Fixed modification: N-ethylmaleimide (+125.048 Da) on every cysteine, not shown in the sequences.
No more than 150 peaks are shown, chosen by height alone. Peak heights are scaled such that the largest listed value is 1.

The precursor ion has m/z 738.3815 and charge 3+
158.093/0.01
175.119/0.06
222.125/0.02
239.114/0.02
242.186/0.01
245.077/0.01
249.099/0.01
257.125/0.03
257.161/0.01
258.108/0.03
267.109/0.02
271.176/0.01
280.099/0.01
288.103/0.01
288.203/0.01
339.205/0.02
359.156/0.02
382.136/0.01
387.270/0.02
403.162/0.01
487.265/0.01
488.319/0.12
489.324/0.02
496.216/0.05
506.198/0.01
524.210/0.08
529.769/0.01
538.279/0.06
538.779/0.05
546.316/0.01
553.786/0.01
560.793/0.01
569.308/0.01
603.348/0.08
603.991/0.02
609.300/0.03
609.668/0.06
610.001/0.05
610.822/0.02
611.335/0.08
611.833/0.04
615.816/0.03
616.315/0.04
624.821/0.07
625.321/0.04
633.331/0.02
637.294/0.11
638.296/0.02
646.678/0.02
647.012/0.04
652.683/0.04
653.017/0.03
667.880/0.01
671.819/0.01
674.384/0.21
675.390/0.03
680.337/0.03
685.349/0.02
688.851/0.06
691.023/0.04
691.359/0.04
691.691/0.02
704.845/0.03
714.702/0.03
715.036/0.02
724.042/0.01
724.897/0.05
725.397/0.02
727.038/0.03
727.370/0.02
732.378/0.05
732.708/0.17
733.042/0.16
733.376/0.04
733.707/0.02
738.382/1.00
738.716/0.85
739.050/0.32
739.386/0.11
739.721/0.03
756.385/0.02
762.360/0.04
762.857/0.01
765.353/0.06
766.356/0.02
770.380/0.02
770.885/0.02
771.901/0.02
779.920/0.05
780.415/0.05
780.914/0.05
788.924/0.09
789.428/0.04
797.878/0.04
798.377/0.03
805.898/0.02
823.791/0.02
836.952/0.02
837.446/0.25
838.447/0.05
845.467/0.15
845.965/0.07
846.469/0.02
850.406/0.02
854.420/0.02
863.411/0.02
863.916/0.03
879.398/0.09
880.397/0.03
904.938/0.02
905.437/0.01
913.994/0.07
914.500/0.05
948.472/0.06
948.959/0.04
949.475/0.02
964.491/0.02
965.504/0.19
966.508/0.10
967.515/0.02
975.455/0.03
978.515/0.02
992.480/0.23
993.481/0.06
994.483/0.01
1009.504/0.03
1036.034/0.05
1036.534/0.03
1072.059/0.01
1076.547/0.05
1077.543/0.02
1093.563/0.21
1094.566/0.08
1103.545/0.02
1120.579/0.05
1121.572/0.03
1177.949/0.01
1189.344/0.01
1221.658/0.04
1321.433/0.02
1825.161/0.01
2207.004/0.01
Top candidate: AADEHLQNLKQQYADTVLR
Assignment confidence: 99%
Molecular formula: C95H153N29O32; Calculated monoisotopic mass: 2212.1236 Da; Explained intensity: 87%; Backbone bonds with an ion: 18 of 18; Source protein: Vinculin (Vinc, O46037); Position in protein: 576-594
Explained peaks: y1 +R (175.12); y2 +L (288.20); y3 +V (387.27); y4 +T (488.32); y5 +D (603.35); y6 +A (674.38); y7 +Y (837.45); y8 +Q (965.50); y9 +Q (1093.56); y10 +K (1221.66); y10++ (611.34); y11++ +L (667.88); y12++ +N (724.90); y13++ +Q (788.92); y14++ +L (845.47); y15++ +H (913.99); y16++ +E (978.52); y16+++ (652.68); y17++ +D (1036.03); y17+++ (691.02); y18+++ +A (714.70); b3 +AAD (258.11); b5 +EH (524.21); b6 +L (637.29); b7 +Q (765.35); b8 +N (879.40); b9 +L (992.48); b10 +K (1120.58); b10++ (560.79); b11++ +Q (624.82); b12++ +Q (688.85); b13++ +Y (770.38); b14++ +A (805.90); b15++ +D (863.41); y1-NH3 (158.09); y2-NH3 (271.18); y8-NH3 (948.47); y9-NH3 (1076.55); y9-H2O++ (538.28); y13-H2O++ (779.92); y14-NH3++ (836.95); b5-H2O (506.20); b9-NH3 (975.46); b10-NH3 (1103.55); b11-H2O++ (615.82); b12-NH3++ (680.34); b16-H2O++ (904.94); a5 (496.22); a6 (609.30); a9 (964.49); precursor-H2O+++ (732.38); precursor-NH3+++ (732.71); precursor+++ (738.38); int(EH-CO) (239.11); int(LK) (242.19); int(DE) (245.08); int(EH-H2O) (249.10); int(QQ) (257.13); int(KQ) (257.16); int(EH) (267.11); int(DEH) (382.14); y4 13C (489.32); y9-H2O++ 13C (538.78); y10++ 13C (611.83); b11-H2O++ 13C (616.32); b11++ 13C (625.32); b6 13C (638.30); y16+++ 13C (653.02); y6 13C (675.39); y17+++ 13C (691.36); y17+++ 13C2 (691.69); y18+++ 13C (715.04); y12++ 13C (725.40); precursor-NH3+++ 13C (733.04); precursor-NH3+++ 13C2 (733.38); precursor-NH3+++ 13C3 (733.71); precursor+++ 13C (738.72); precursor+++ 13C2 (739.05); precursor+++ 13C3 (739.39); b7 13C (766.36); b13++ 13C (770.89); y13++ 13C (789.43); y7 13C (838.45); y14++ 13C (845.97); y14++ 13C2 (846.47); b15++ 13C (863.92); b8 13C (880.40); b16-H2O++ 13C (905.44); y15++ 13C (914.50); y8-NH3 13C (949.48); y8 13C (966.51); y8 13C2 (967.52); b9 13C (993.48); b9 13C2 (994.48); y17++ 13C (1036.53); y9-NH3 13C (1077.54); y9 13C (1094.57)

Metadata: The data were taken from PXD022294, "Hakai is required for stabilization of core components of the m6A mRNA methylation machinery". The sample was prepared from Drosophila melanogaster. Experimental condition: strain: S2R+; material: cells; genotype: control knockdown (lacZ dsRNA). Proteins were digested with trypsin. Acquired on Q Exactive Plus with HCD.